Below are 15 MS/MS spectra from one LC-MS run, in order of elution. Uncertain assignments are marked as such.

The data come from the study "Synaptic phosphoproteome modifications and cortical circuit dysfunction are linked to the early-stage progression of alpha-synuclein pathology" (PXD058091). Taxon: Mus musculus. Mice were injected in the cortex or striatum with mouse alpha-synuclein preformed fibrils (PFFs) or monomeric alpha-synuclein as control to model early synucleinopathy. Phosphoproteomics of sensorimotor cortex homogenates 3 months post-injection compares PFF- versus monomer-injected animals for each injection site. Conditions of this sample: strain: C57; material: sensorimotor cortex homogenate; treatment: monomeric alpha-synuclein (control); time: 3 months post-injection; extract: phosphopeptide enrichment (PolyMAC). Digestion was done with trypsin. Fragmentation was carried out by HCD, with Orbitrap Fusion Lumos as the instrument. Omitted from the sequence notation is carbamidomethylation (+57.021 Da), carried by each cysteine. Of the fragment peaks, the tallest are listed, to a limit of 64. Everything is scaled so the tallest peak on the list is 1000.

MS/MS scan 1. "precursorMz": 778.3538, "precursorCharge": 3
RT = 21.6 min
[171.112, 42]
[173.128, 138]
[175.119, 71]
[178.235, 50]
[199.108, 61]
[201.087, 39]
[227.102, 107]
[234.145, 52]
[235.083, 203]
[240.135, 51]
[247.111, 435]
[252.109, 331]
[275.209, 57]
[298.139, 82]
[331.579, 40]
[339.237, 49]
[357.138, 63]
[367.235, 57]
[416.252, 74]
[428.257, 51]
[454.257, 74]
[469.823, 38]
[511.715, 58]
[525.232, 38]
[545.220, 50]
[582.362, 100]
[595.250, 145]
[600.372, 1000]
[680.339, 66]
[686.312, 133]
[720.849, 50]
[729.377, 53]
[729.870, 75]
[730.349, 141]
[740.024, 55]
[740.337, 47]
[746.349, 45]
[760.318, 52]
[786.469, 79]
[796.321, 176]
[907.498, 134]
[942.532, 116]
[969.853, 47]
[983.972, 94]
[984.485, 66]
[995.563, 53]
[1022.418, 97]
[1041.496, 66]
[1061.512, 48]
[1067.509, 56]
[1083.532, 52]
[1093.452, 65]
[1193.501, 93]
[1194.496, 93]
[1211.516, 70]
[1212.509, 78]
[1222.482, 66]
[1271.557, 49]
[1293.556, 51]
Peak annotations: 247.111 [b5^2], 252.109 [b2], 235.083 [b2-NH3], 796.321 [b8], 942.532 [y11-H3PO4], 1022.418 [b10], 1194.496 [a12], 298.139 [internal-PEA], 786.469 [y9], 1222.482 [b12], 1093.452 [b11], 357.138 [internal-PGSD], 511.715 [b10^2], 275.209 [y2], 1293.556 [b13], 428.257 [y10-H3PO4^2], 720.849 [y15^2], 545.220 [internal-PGSDTS], 740.337 [y23^3]
Proposed peptides:
  NHPGSDTSPEAEASS[+79.9663]GGGGVALKK [0.75]
  NHPGSDTSPEAEAS[+79.9663]SGGGGVALKK [0.15]
Protein match: Large neutral amino acids transporter small subunit 2 (Slc7a8, Q9QXW9)

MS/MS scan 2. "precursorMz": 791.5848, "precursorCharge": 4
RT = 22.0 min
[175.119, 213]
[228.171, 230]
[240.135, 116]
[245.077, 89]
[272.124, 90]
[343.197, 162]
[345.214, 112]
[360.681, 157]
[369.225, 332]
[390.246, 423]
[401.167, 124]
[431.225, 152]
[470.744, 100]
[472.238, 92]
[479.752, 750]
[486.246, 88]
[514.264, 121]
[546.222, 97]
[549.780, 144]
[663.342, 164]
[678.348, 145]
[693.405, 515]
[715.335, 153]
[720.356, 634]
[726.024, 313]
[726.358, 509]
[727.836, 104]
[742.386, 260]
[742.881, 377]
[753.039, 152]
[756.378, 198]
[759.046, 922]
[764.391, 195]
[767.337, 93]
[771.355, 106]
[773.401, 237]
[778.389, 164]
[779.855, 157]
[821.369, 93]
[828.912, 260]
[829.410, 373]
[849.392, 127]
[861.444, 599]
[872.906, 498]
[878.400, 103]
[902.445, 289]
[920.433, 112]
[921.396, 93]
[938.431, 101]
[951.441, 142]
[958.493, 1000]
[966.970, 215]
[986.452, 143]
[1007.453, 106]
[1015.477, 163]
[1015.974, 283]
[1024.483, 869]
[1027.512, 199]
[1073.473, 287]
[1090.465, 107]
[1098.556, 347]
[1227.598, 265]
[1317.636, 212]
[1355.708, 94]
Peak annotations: 720.356 [y6], 872.906 [y15^2], 1015.974 [y18^2 isotope], 175.119 [y1], 1015.477 [y18^2], 360.681 [y6^2], 779.855 [y13^2], 715.335 [y12^2], 986.452 [y8], 849.392 [y7], 921.396 [b8-H3PO4], 486.246 [y4]
Proposed peptides:
  S[+79.9663]AS[+79.9663]QERSLDEGVSVEGEKEHEPHSSHR [0.40]
  S[+79.9663]ASQERS[+79.9663]LDEGVSVEGEKEHEPHSSHR [0.30]
  SAS[+79.9663]QERS[+79.9663]LDEGVSVEGEKEHEPHSSHR [0.15]
Protein match: Voltage-dependent R-type calcium channel subunit alpha-1E (Cacna1e, Q61290)

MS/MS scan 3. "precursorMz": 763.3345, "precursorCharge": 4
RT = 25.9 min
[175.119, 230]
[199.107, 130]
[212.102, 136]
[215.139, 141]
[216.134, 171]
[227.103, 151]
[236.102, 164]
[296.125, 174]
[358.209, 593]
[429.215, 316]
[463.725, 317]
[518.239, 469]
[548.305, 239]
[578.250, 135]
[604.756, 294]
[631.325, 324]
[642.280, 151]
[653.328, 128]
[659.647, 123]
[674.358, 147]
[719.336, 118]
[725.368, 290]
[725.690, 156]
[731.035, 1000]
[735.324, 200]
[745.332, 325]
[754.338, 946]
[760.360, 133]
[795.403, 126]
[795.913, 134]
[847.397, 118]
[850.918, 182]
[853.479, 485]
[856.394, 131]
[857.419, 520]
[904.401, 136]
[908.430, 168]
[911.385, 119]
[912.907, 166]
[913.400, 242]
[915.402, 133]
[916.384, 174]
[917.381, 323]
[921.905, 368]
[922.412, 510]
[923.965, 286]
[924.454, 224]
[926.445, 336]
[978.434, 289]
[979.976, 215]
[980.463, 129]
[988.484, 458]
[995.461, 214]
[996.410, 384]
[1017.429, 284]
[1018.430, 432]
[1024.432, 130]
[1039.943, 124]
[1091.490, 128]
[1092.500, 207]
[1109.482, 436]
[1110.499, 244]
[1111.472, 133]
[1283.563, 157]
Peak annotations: 358.209 [y3], 857.419 [y7], 922.412 [y17-H3PO4^2], 518.239 [y4], 1109.482 [b11], 996.410 [b10], 921.905 [b18^2], 926.445 [y8-H3PO4], 631.325 [y5], 463.725 [y8-H3PO4^2], 429.215 [y7^2], 604.756 [y10^2], 913.400 [b18-NH3^2], 1092.500 [y19^2], 296.125 [b3-H2O], 912.907 [b18-H2O^2], 760.360 [y6], 199.107 [b2], 1024.432 [y8], 1091.490 [b11-H2O]
Proposed peptides:
  TPDGGHSSQEIKSETSSNPSS[+79.9663]PEICPNK [0.90]
Intensity explained: 37%
Cleavages seen: 11 of 27
Protein match: Rap1 GTPase-activating protein 2 (Rap1gap2, Q5SVL6)

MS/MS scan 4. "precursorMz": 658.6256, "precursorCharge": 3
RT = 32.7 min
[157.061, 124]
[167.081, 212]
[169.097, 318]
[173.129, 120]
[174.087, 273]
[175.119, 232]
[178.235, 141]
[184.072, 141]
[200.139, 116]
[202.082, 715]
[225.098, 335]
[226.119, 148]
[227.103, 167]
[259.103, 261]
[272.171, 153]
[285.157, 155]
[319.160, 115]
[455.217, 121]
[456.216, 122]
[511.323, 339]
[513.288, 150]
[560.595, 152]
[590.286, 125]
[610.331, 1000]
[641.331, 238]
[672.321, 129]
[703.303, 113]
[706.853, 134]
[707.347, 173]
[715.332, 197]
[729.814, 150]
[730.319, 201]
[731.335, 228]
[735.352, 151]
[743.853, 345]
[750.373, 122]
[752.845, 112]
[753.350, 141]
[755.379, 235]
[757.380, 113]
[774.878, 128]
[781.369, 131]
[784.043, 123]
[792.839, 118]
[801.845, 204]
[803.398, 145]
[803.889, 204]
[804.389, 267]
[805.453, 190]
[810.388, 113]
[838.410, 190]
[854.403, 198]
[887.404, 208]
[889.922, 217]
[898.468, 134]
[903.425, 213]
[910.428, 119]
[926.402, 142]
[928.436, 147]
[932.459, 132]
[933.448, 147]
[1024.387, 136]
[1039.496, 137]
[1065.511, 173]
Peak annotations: 610.331 [y6], 202.082 [b2], 174.087 [a2], 259.103 [b3], 175.119 [y1], 801.845 [y15^2], 730.319 [y13^2 isotope], 729.814 [y13^2], 933.448 [b10-NH3], 926.402 [y9-H3PO4], 753.350 [y15-H3PO4^2 isotope], 184.072 [b2-H2O], 1039.496 [y10-H3PO4], 1024.387 [y9], 932.459 [b10-H2O], 792.839 [y15-H2O^2], 752.845 [y15-H3PO4^2]
Proposed peptides:
  NSGLGSPSHLCSS[+79.9663]PPGPSR [0.90]
  NSGLGSPSHLCS[+79.9663]SPPGPSR [0.10]
Intensity explained: 34%
Cleavages seen: 7 of 18
Protein match: RING finger protein unkempt homolog (Unk, Q8BL48)

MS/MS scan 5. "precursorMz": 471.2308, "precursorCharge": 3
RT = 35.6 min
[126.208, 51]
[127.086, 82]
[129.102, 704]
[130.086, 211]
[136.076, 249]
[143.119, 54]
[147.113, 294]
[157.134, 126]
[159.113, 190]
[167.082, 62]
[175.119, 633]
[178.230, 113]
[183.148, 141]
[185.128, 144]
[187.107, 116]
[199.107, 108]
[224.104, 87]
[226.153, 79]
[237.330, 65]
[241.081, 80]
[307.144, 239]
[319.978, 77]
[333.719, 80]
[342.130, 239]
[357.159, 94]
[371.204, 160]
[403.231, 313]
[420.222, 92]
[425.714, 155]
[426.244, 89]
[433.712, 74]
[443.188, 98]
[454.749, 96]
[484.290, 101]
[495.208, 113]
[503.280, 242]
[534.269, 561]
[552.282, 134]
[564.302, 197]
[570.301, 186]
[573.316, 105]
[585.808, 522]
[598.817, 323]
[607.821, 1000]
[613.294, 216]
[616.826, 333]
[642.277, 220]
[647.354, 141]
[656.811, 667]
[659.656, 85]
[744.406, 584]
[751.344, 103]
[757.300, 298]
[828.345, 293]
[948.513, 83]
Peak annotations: 607.821 [y11-H3PO4^2], 656.811 [y11^2], 175.119 [y1], 744.406 [y6], 534.269 [y4], 403.231 [y3], 613.294 [y10^2], 564.302 [y10-H3PO4^2], 159.113 [a2], 570.301 [b6-H3PO4], 647.354 [y5], 187.107 [b2]
Proposed peptides:
  VSGRTS[+79.9663]PLMLDR [0.90]
  VSGRT[+79.9663]SPLMLDR [0.10]
Intensity explained: 40%
Cleavages seen: 7 of 11
Protein match: Serine/arginine repetitive matrix protein 2 (Srrm2, Q8BTI8)

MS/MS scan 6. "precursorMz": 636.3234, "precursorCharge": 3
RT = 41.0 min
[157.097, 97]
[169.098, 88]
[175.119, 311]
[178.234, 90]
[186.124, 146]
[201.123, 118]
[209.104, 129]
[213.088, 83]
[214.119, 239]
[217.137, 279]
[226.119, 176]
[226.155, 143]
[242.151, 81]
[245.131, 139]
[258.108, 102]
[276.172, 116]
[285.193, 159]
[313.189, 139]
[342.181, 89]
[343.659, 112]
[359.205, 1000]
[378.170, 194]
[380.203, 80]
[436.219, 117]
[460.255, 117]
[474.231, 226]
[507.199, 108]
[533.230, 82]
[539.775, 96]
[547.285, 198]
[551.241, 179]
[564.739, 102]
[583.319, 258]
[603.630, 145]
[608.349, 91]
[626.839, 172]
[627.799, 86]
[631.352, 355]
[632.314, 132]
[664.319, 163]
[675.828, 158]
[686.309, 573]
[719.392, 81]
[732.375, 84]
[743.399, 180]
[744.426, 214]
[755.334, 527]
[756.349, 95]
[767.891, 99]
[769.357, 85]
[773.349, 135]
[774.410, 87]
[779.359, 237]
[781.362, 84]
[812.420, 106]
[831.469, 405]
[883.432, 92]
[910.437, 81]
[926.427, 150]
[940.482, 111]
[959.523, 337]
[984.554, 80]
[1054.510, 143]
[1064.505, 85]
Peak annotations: 175.119 [y1], 217.137 [a2], 583.319 [y11-H3PO4^2], 547.285 [y5], 743.399 [y7], 626.839 [y12-H3PO4^2], 675.828 [y12^2], 245.131 [b2], 632.314 [y11^2], 460.255 [y4], 276.172 [y2], 940.482 [y9-H3PO4], 812.420 [y8-H3PO4], 767.891 [y14^2], 732.375 [y13^2]
Proposed peptides:
  MLQALSPKQS[+79.9663]PVSSPTR [0.99]
Intensity explained: 22%
Cleavages seen: 10 of 16
Protein match: Choline-phosphate cytidylyltransferase B (Pcyt1b, Q811Q9)
Probable second peptide in the scan: VGGVQSLGGTGALR, 2+, precursor 636.36. Ions: 157.097 [b2], 214.119 [b3], 313.189 [b4], 631.352 [y7], 831.469 [y9]

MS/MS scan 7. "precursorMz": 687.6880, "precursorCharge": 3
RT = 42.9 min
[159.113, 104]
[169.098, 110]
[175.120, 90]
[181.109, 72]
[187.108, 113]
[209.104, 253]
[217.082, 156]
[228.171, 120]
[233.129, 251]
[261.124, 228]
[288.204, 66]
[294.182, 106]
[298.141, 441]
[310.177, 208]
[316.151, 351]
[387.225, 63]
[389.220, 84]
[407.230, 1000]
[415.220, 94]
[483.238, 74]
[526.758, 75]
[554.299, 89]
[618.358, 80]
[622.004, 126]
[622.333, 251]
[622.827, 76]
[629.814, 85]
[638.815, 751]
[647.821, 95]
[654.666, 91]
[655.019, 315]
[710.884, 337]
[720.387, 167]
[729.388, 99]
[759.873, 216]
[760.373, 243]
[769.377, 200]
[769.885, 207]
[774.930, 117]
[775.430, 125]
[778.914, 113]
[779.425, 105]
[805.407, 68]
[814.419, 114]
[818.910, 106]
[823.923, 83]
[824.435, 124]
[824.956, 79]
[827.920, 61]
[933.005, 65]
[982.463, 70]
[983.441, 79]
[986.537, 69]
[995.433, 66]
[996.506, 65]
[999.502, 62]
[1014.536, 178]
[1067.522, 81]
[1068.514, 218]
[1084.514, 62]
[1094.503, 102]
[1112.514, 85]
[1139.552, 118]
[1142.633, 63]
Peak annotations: 407.230 [y3], 298.141 [b3-H2O], 316.151 [b3], 710.884 [y12-H3PO4^2], 233.129 [internal-PY-CO], 622.333 [b11-H3PO4^2], 760.373 [y12^2 isotope], 261.124 [internal-PY], 759.873 [y12^2], 310.177 [y2], 769.885 [b13-H2O^2 isotope], 769.377 [b13-H2O^2], 217.082 [internal-SE], 775.430 [y13-H3PO4^2 isotope], 228.171 [internal-VK], 774.930 [y13-H3PO4^2], 187.108 [b2], 169.098 [b2-H2O], 818.910 [b14-H2O^2], 159.113 [a2], 729.388 [b13-H3PO4^2], 415.220 [b4], 654.666 [y16^3], 389.220 [y3-H2O], 823.923 [y13^2], 387.225 [a4], 827.920 [b14^2]
Proposed peptides:
  VSEVKPTYRNS[+79.9663]ITVPYK [0.70]
  VSEVKPT[+79.9663]YRNSITVPYK [0.25]
  VSEVKPTYRNSIT[+79.9663]VPYK [0.05]
Protein match: Transcriptional activator protein Pur-alpha (Pura, P42669)

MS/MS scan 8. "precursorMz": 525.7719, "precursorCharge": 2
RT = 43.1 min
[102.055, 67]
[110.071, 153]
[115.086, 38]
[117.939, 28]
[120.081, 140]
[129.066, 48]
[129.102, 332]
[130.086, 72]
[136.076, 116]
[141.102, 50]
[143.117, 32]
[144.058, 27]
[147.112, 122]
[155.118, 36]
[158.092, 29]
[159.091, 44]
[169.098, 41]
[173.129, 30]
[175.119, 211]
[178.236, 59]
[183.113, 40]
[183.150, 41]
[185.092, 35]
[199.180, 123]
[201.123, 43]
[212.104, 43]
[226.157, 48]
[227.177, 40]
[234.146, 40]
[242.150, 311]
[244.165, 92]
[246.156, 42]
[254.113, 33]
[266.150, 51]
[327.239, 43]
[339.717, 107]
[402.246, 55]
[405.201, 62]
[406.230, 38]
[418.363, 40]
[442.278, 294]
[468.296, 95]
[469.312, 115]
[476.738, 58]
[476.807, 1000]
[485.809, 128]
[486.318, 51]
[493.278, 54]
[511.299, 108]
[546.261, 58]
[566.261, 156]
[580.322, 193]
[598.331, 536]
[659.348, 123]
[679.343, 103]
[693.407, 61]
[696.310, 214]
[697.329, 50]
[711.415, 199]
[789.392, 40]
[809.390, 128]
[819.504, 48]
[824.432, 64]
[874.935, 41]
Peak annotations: 598.331 [y6-H3PO4], 242.150 [b3], 442.278 [y4], 696.310 [y6], 175.119 [y1], 711.415 [y7-H3PO4], 809.390 [y7], 511.299 [y5-H3PO4], 405.201 [y7^2], 129.066 [b2], 246.156 [y2], 158.092 [y1-NH3]
Proposed peptides:
  AGLLSS[+79.9663]PVAR [0.98]
Intensity explained: 32%
Cleavages seen: 6 of 9
Protein match: Voltage-dependent T-type calcium channel subunit alpha (Cacna1g, Q5SUF7)

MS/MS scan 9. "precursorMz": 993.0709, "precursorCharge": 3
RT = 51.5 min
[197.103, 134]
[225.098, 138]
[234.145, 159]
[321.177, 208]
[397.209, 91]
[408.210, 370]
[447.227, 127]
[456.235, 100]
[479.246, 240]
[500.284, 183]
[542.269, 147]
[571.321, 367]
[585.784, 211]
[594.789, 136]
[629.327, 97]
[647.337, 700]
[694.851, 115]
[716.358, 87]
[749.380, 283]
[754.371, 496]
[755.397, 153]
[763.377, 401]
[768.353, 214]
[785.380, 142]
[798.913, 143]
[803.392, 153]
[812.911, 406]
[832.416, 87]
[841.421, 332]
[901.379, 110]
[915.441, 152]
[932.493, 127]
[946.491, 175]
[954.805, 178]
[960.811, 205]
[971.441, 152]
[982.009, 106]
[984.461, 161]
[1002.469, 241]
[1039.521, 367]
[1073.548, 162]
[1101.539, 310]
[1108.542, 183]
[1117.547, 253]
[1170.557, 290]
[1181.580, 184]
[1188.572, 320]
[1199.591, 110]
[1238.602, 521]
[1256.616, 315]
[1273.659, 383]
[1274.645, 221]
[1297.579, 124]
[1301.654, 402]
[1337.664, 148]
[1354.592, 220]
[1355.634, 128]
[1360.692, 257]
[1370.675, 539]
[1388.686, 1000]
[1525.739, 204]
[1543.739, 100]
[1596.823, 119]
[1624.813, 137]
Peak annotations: 763.377 [y13-H3PO4^2], 1002.469 [y8-H2O], 1525.739 [y13-H3PO4]
Proposed peptides:
  YSDTTDSDPENEPFDEDQHS[+79.9663]QITKV [0.40]
  YSDTTDSDPENEPFDEDQHSQIT[+79.9663]KV [0.15]

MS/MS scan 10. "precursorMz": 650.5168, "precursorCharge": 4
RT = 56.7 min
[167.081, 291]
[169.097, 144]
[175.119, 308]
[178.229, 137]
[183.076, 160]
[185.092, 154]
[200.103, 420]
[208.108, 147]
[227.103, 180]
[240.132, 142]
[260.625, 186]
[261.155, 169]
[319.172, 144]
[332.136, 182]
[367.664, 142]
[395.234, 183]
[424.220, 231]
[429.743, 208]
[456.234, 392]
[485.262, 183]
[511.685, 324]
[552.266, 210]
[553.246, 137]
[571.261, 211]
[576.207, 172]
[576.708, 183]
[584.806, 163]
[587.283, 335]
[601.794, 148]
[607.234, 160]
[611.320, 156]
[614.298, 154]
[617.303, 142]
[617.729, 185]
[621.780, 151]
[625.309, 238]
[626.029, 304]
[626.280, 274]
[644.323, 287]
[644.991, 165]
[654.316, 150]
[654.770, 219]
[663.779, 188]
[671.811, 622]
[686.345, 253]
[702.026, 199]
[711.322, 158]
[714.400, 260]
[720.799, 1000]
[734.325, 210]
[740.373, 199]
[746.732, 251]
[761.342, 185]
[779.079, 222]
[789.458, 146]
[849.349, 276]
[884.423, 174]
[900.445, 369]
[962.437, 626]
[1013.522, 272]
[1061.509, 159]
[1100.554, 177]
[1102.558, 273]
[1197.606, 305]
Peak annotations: 511.685 [b8^2], 175.119 [y1], 626.029 [p-H3PO4^4], 626.280 [p-H3PO4^4 isotope], 1102.558 [y9-H3PO4], 625.309 [y10-H3PO4^2], 429.743 [y7-H3PO4^2], 617.729 [b10-H2O^2], 395.234 [y6^2], 576.708 [b9^2 isotope], 332.136 [b5^2], 576.207 [b9^2], 789.458 [y6]
Proposed peptides:
  HSWHDEDDETFDES[+79.9663]PELKFR [0.90]
Intensity explained: 20%
Cleavages seen: 5 of 19
Protein match: Protein piccolo (Pclo, Q9QYX7)

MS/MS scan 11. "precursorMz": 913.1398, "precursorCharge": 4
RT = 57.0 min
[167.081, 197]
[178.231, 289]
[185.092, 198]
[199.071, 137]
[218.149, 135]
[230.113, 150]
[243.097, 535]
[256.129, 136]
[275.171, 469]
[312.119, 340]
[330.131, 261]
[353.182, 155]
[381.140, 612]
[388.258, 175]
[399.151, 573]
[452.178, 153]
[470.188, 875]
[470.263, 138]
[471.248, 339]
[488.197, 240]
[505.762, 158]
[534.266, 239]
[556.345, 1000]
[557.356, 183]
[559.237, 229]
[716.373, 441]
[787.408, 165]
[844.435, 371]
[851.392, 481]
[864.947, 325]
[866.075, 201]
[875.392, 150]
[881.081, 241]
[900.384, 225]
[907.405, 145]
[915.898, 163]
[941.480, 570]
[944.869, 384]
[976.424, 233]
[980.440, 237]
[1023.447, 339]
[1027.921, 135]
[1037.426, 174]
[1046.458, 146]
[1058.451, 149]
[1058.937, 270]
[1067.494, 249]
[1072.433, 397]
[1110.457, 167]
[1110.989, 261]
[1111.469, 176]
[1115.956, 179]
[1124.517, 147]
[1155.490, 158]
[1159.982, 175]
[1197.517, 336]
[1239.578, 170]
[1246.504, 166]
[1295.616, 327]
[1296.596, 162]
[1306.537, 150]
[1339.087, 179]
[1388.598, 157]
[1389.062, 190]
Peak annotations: 556.345 [y6], 941.480 [y10], 275.171 [y3], 716.373 [y7], 844.435 [y9], 471.248 [y10^2], 1295.616 [y16-H3PO4], 534.266 [y12-H3PO4^2], 388.258 [y4], 787.408 [y8], 505.762 [y11-H3PO4^2], 230.113 [internal-SAA], 256.129 [internal-PSA], 218.149 [y2]
Proposed peptides:
  AESSAATQS[+79.9663]PSVSSSSSGAEPSALGGGGGS[+79.9663]PGACPALGAK [0.55]
  AESS[+79.9663]AATQSPSVSSSSSGAEPSALGGGGGS[+79.9663]PGACPALGAK [0.10]
  AESSAAT[+79.9663]QSPSVSSSSSGAEPSALGGGGGS[+79.9663]PGACPALGAK [0.05]
  AES[+79.9663]SAATQSPSVSSSSSGAEPSALGGGGGS[+79.9663]PGACPALGAK [0.05]

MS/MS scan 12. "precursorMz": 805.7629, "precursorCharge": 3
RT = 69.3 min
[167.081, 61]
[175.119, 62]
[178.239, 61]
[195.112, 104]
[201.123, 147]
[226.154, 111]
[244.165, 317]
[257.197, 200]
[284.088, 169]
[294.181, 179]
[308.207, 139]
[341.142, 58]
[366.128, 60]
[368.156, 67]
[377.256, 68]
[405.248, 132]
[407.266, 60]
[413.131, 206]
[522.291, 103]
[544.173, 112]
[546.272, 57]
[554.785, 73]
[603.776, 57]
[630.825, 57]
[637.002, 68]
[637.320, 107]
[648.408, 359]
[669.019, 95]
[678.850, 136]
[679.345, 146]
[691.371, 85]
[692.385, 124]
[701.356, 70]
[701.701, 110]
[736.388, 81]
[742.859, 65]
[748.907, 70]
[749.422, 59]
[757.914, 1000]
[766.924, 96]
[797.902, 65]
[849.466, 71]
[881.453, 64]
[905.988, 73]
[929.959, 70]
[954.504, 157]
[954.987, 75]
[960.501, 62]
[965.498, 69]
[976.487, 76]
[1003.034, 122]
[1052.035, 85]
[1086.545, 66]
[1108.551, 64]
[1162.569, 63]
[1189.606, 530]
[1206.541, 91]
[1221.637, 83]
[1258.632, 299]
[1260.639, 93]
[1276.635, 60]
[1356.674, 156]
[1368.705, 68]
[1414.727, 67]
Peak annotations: 648.408 [y6], 244.165 [y2], 201.123 [b2], 692.385 [b7], 226.154 [y2-H2O], 701.356 [y20^3], 1086.545 [b21^2], 1162.569 [y10-NH3]
Proposed peptides:
  VTIPPPSSSVAISNHVT[+79.9663]PPPIPK [0.40]
  VTIPPPSSSVAIS[+79.9663]NHVTPPPIPK [0.15]

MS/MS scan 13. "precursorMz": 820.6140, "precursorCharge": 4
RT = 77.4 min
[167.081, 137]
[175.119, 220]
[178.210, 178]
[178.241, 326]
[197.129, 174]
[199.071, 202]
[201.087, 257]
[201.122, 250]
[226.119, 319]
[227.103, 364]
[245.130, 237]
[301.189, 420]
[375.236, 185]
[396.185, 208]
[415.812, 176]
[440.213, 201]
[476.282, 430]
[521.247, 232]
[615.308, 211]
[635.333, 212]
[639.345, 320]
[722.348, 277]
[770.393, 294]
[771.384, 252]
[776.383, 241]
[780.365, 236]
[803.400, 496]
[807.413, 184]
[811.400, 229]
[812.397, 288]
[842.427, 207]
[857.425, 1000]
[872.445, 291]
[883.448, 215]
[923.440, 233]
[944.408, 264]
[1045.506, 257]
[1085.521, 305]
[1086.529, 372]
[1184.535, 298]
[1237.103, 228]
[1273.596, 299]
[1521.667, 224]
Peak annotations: 857.425 [y7], 476.282 [y4], 1086.529 [y9 isotope], 639.345 [y5], 1085.521 [y9], 1273.596 [y11], 770.393 [y6], 175.119 [y1], 375.236 [y3]
Proposed peptides:
  GSSEAS[+79.9663]PSRDASPGGPGGPGFASTDISMYTLSR [0.40]
  GSSEASPSRDAS[+79.9663]PGGPGGPGFASTDISMYTLSR [0.15]
  GSS[+79.9663]EASPSRDASPGGPGGPGFASTDISMYTLSR [0.15]
  GS[+79.9663]SEASPSRDASPGGPGGPGFASTDISMYTLSR [0.15]
Protein match: Voltage-dependent calcium channel gamma-8 subunit (Cacng8, Q8VHW2)

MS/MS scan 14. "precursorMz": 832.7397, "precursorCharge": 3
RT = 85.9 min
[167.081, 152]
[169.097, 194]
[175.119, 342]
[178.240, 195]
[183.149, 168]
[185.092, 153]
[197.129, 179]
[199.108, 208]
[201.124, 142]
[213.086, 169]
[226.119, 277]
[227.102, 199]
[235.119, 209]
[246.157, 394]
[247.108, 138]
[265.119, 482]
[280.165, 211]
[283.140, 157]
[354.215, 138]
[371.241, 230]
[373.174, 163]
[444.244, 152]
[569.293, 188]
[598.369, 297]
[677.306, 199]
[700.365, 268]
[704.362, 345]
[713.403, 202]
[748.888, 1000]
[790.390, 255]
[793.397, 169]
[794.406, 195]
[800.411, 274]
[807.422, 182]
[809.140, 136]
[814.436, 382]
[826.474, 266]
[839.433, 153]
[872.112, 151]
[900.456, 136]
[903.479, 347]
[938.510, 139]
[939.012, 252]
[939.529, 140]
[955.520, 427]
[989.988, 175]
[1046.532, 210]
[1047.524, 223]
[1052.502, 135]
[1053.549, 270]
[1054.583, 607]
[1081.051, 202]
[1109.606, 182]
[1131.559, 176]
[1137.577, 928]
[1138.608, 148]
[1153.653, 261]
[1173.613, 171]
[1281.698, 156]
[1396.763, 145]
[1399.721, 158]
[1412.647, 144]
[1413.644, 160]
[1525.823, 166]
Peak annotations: 1054.583 [y9], 265.119 [a2], 955.520 [y8], 175.119 [y1], 598.369 [y5], 1053.549 [y19-H3PO4^2], 826.474 [y7], 1153.653 [y10], 371.241 [y3], 713.403 [y6], 1525.823 [y13], 373.174 [internal-EDK], 1396.763 [y12], 938.510 [y8-NH3], 354.215 [y3-NH3]
Proposed peptides:
  EYTEAS[+79.9663]PLEDKVVELDNIPVR [0.95]
Intensity explained: 27%
Cleavages seen: 10 of 20
Protein match: Intermembrane lipid transfer protein VPS13A (Vps13a, Q5H8C4)

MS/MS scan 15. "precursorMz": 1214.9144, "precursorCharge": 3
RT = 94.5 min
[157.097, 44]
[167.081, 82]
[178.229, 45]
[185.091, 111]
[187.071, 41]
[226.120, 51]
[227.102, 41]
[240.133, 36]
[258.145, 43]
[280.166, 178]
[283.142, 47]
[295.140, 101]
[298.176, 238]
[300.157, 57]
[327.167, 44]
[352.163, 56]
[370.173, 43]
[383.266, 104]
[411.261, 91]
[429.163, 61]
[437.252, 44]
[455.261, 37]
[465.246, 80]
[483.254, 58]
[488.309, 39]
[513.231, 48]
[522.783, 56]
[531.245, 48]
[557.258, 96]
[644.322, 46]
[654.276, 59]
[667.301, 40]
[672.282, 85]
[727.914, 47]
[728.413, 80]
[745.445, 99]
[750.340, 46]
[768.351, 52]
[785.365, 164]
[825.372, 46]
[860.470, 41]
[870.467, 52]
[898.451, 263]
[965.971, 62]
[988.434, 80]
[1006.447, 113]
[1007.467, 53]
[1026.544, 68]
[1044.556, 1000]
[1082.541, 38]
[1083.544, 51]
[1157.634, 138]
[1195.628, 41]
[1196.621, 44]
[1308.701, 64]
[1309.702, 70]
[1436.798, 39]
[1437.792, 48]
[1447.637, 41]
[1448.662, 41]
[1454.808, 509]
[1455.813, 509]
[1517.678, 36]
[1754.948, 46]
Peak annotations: 1044.556 [y9], 1454.808 [y13], 1455.813 [y13 isotope], 298.176 [internal-IPS], 280.166 [internal-IPS-H2O], 1157.634 [y10], 1006.447 [b10], 185.091 [b2], 295.140 [b3-H2O], 745.445 [y6], 557.258 [internal-PSDEK], 411.261 [internal-IPSL], 672.282 [internal-PSDEKD], 167.081 [b2-H2O], 728.413 [y6-NH3], 465.246 [b5-H2O], 988.434 [b10-H2O], 1026.544 [y9-H2O], 429.163 [internal-PSDE], 483.254 [b5], 300.157 [internal-LGE], 522.783 [y9^2], 352.163 [b4-H2O], 768.351 [b8-H2O], 226.120 [internal-PQ], 1437.792 [y13-NH3], 283.142 [internal-PQG], 727.914 [y13^2], 825.372 [b9-H2O], 157.097 [a2], 370.173 [b4], 258.145 [internal-EK], 860.470 [y7], 1447.637 [b15-H2O], 187.071 [internal-GE], 667.301 [b7-H2O], 1436.798 [y13-H2O], 488.309 [y4], 455.261 [a5], 240.133 [internal-EK-H2O]
Proposed peptides:
  SPQGLSDTGYSSDGISGS[+79.9663]LGEIPSLIPSDEKDLLK [0.30]
  SPQGLSDTGYSS[+79.9663]DGISGSLGEIPSLIPSDEKDLLK [0.25]
  SPQGLSDTGYSSDGIS[+79.9663]GSLGEIPSLIPSDEKDLLK [0.20]
  SPQGLSDTGYS[+79.9663]SDGISGSLGEIPSLIPSDEKDLLK [0.10]
Protein match: Protein piccolo (Pclo, Q9QYX7)